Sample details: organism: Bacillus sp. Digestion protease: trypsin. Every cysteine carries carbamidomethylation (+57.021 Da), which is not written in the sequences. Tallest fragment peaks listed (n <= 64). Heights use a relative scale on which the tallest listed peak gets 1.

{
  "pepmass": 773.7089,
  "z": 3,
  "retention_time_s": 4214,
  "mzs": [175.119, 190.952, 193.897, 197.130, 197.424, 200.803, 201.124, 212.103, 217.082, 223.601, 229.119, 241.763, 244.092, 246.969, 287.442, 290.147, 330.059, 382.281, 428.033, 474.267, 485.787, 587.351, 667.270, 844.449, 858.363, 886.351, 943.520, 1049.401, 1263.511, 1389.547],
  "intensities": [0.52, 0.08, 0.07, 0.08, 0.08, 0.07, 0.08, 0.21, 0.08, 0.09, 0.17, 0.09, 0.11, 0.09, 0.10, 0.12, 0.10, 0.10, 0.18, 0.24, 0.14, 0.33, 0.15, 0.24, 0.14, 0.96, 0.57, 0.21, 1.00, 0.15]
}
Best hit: RYYGGCEYVDIVEQLAIDR
Confidence: 0.99
Not ruled out: nothing close
PTMs: only the fixed ones
Chemical formula: C102H155N27O33S
Precursor mass error: +2.0 ppm
Explained intensity: 65%
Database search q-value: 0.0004
Observed mass: 2318.105 Da
Annotated peaks:
175.119,y1
201.124,int. DI-CO
229.119,int. DI
290.147,y2
474.267,y4
587.351,y5
844.449,y7
886.351,b7
943.520,y8
1263.511,b10